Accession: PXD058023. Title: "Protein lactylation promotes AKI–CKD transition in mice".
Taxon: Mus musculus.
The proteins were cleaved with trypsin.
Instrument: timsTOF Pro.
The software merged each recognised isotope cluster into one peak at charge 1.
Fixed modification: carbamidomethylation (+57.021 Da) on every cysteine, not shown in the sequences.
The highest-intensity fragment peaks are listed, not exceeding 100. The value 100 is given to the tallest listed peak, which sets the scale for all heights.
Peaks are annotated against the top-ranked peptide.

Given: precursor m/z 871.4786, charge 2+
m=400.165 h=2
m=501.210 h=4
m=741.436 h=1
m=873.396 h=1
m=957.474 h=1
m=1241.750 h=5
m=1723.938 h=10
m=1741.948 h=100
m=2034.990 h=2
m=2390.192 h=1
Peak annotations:
1241.750,y(10)
400.165,b(3) +DFH
501.210,b(4) +T
1741.948,p
Candidate: DFHTPIIVTK(hib)VTER
Conf.: less likely
Neutral mass: 1740.943 Da